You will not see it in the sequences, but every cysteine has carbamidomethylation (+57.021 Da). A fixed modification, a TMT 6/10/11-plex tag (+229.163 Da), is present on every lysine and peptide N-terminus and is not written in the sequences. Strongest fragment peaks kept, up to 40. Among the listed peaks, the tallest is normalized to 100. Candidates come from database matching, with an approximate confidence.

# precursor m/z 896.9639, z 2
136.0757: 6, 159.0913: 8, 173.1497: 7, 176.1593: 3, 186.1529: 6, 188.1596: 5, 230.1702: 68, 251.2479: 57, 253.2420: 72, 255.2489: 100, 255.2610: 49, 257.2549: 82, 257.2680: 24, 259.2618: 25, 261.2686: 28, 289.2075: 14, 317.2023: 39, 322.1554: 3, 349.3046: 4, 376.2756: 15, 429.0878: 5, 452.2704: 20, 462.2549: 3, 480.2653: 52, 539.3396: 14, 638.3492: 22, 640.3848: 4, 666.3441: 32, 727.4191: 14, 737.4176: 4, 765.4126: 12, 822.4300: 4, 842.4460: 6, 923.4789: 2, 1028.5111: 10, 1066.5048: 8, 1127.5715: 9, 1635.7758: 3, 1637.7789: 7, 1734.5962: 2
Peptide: SYWVGEDSTYK
Probability correct: 0.99
Modified residues: only the fixed ones; Formula: C77[13C]8H123N15[15N]2O25; Explained intensity: 43%; Protein: Ribosomal protein L15 (A0A3Q2CWI5); Precursor neutral mass: 1791.913 Da; Peptide ends: one end was not made by the enzyme
Assignments: 230.1702 whole tag; 480.2653 b2+; 317.2023 b1+; 666.3441 b3+; 638.3492 a3+; 452.2704 a2+; 376.2756 y1+; 727.4191 y4+; 289.2075 a1+; 539.3396 y2+; 765.4126 b4+; 1028.5111 y7+; 1127.5715 y8+; 159.0913 immonium W; 1066.5048 b7+; 842.4460 y5+; 136.0757 immonium Y; 737.4176 a4+; 822.4300 b5+; 640.3848 y3+; 462.2549 b2-H2O+

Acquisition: Material from Cyprinodon variegatus was analysed. The sample: run type: fraction series; material: liver; sex: male; TMT mix: 5 ethinyl estradiol 100 ng/L pools and 5 solvent control (DMSO) pools; time: 7 days exposure. Cleavage enzyme: trypsin. Acquisition was done on LTQ Orbitrap Elite.